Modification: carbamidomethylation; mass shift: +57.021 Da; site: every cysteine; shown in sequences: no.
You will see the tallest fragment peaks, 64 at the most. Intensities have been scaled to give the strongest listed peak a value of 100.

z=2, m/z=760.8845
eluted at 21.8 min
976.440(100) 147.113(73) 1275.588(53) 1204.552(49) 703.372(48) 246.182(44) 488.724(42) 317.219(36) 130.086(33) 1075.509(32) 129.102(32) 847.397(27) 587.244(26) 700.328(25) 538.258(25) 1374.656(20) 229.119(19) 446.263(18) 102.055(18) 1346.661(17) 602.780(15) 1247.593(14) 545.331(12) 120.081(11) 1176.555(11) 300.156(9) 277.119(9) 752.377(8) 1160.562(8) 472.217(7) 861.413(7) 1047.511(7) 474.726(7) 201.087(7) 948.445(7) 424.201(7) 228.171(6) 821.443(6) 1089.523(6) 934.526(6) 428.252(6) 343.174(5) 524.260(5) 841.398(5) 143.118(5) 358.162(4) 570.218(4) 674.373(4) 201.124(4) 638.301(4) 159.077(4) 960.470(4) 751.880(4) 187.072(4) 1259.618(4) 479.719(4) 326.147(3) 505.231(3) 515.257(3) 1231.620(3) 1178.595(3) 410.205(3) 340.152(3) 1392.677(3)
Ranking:
#1 DAREDIFEVEAVK (prob. 99%)
Monoisotopic mass: 1519.7518 Da
Error: +1.7 ppm
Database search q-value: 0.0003
Order not shown by the fragments: none
Peak identities:
mz,ion
147.11,y1
246.18,y2
317.22,y3
446.26,y4
545.33,y5
674.37,y6
821.44,y7
934.53,y8
1178.60,y10
703.37,y12 2+
187.07,b2
343.17,b3
472.22,b4
587.24,b5
700.33,b6
847.40,b7
424.20,b7 2+
976.44,b8
488.72,b8 2+
1075.51,b9
538.26,b9 2+
1204.55,b10
602.78,b10 2+
1275.59,b11
638.30,b11 2+
1374.66,b12
129.10,y1-H2O
130.09,y1-NH3
228.17,y2-H2O
428.25,y4-H2O
326.15,b3-NH3
570.22,b5-NH3
479.72,b8-H2O 2+
159.08,a2
948.45,a8
1047.51,a9
1176.56,a10
1247.59,a11
1346.66,a12
751.88,precursor-H2O 2+
752.38,precursor-NH3 2+
201.09,int(EA)
201.12,int(DI-CO)
229.12,int(DI)
277.12,int(FE)
300.16,int(VEA)
340.15,int(EDI-H2O)
358.16,int(EDI)
505.23,int(EDIF)
102.06,Imm-E
120.08,Imm-F

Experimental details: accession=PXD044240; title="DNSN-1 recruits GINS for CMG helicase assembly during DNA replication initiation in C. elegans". The biological material was derived from Caenorhabditis elegans. The study looks for new CMG helicase assembly factors in Caenorhabditis elegans embryos. GFP- or TAP-tagged replisome proteins (for example PSF-1 and DNSN-1) were immunoprecipitated from embryo extracts after various RNAi treatments, and the co-purifying proteins were identified by gel-slice mass spectrometry. Embryo extracts; GFP-Trap or IgG immunoprecipitation of GFP- or TAP-tagged proteins; SDS-PAGE on 4-12% Bis-Tris gels; each lane cut into 40 slices; in-gel trypsin digest; LC-MS/MS on a Q Exactive; Scaffold analysis. The peptides result from digestion with trypsin. Instrument of acquisition: Q Exactive.